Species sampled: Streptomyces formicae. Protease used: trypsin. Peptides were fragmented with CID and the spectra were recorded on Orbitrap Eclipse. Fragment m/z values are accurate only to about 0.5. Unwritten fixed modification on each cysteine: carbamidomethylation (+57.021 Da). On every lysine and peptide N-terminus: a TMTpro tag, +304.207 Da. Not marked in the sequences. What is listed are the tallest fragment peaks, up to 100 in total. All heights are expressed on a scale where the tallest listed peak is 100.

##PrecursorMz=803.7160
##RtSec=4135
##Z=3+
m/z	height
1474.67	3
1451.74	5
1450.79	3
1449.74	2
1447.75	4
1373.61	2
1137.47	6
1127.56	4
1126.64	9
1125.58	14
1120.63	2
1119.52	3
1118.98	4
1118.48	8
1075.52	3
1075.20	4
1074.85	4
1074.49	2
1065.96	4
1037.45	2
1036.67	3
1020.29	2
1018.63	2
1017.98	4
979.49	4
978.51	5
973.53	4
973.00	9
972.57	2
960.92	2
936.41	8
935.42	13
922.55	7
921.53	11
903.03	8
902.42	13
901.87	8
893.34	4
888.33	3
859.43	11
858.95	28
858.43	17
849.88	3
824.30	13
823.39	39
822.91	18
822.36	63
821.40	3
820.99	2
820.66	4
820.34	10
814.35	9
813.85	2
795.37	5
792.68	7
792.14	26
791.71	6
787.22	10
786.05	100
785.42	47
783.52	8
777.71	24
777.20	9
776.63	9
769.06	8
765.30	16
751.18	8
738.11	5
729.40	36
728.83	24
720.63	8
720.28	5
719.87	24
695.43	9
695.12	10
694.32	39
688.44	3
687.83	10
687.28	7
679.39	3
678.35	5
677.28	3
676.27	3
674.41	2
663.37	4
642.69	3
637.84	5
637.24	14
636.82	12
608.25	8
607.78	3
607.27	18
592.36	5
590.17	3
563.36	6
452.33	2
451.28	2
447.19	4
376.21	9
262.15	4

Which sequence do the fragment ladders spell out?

With m/z 803.7160 and charge 3+, the precursor has a neutral mass of 2408.126 Da.

Reading the y ions from the C-terminus, with water plus a proton (19.018) as the start:
y2 262.15: +243.13 = possibly D + Q, or E + N, or G + W, or R + S (order not shown)
y3 376.21: +114.06 = N
y4 447.19: +70.98 = A
y5 607.27: +160.08 = C(+57.02)
y6 694.32: +87.05 = S
y7 765.30: +70.98 = A
y8 822.36: +57.06 = G
y9 935.42: +113.06 = L/I
y11 1137.47: +202.05 = possibly A + M, or D + S, or T + T (order not shown)
The whole peptide (MH+) lies 1271.66 above the last y ion, matching a gap, not read here

With a proton (1.007) as the starting point, the b ladder from the N-terminus reads:
b(n) 592.36: +591.35 = possibly M + R, or T + W, after taking off the terminal +304.21 (order not shown)
b(n) 820.34: +227.98 = possibly D + L/I, or E + V, or M + P, or N + N (order not shown)
b(n) 921.53: +101.19 = T
b(n) 978.51: +56.98 = G
b(n) 1125.58: +147.07 = F
b(n) 1373.61: +248.03 = possibly F + T, or M(+15.99) + T (order not shown)
b(n) 1474.67: +101.06 = T

The complement of y 1137.47 lies 147.09 from b 1125.58: maybe F, or M(+15.99)
The complement of y 1137.47 lies 100.94 from b 1373.61: T

Putting the steps together: [591.35 Da][227.98 Da]TGF[147.09 Da]TTLGASCAN[243.13 Da]. This is not a full sequence. Mass does not tell L from I, so L stands for either.

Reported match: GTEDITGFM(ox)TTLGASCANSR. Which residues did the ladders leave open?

- (tmtpro)-GTE: calculated 591.319, observed 591.35
- DI: calculated 228.111, observed 227.98
- M(ox): calculated 147.035, observed 147.09
- SR: calculated 243.133, observed 243.13
Total: 2408.127 Da calculated, 2408.126 Da from the precursor.

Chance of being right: 99%
Annotation:
mz,ion
822.36,y(8)
785.42,b(12)-H2O++
694.32,y(6)
728.83,b(11)-H2O++
822.91,b(13)++
607.27,y(5)
858.43,b(14)++
765.30,y(7)
1125.58,b(8)
902.42,b(15)++
935.42,y(9)
636.82,b(9)++
921.53,b(6)
820.34,b(5)
695.12,y(6) M+1
687.83,b(10)++
973.00,b(16)-H2O++
1126.64,b(8) M+1
376.21,y(3)
1118.48,b(19)++
936.41,y(9) M+1
922.55,b(6) M+1
1137.47,y(11)
795.37,y(15)++
592.36,b(3)
978.51,b(7)
447.19,y(4)
262.15,y(2)
677.28,y(6)-NH3
676.27,y(6)-H2O
1474.67,b(11)
1373.61,b(10)
1074.49,b(18)++